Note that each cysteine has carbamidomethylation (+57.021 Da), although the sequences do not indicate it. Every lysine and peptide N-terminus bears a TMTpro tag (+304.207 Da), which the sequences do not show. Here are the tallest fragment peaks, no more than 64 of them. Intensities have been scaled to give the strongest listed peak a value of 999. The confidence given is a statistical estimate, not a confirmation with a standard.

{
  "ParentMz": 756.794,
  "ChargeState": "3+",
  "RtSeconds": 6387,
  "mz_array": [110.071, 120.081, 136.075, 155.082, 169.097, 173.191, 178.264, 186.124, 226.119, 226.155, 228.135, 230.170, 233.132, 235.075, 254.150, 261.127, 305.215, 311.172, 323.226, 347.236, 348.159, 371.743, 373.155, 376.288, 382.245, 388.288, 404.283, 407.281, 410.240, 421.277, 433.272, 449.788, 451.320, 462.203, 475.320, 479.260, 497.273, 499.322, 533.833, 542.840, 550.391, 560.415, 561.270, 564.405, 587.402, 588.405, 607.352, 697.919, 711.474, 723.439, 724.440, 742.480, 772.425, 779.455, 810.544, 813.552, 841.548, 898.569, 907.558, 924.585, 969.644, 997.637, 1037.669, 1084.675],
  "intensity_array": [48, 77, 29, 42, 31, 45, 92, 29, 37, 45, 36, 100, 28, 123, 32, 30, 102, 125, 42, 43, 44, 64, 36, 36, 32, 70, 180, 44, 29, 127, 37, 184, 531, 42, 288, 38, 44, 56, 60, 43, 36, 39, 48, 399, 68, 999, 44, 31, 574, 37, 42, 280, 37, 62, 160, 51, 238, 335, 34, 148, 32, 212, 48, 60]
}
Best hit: VALPGVGVSM(ox)LNVFLK [high]
Elemental formula: C93[13C]14H180N20[15N]4O26S
Bonds covered: 14 of 15
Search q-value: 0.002
Neutral mass: 2267.360 Da
Specificity: one end was not made by the enzyme
Order taken from the database: P4-G5
Identified fragments:
mz,ion
451.320,y1
564.405,y2
711.474,y3
810.544,y4
924.585,y5
1037.669,y6
404.283,b1
475.320,b2
588.405,b3
742.480,b5
841.548,b6
898.569,b7
997.637,b8
1084.675,b9
907.558,y5-NH3
376.288,a1
560.415,a3
813.552,a6
969.644,a8
155.082,internal PG
228.135,internal LN
233.132,internal M(ox)L-CO
235.075,internal SM(ox)
254.150,internal PGV
261.127,internal M(ox)L
311.172,internal PGVG
348.159,internal SM(ox)L
410.240,internal PGVGV
462.203,internal SM(ox)LN
497.273,internal PGVGVS
120.081,F immonium
305.215,cleaved tag

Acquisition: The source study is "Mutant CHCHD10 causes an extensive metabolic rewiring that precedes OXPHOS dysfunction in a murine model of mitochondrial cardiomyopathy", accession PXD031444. The sample comes from Mus musculus. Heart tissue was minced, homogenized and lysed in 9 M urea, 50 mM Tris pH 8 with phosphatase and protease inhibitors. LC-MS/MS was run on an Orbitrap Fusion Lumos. Conditions of this sample: material: heart. The proteins underwent trypsin digestion. The instrument in this experiment was Orbitrap Fusion Lumos; ions were fragmented by HCD.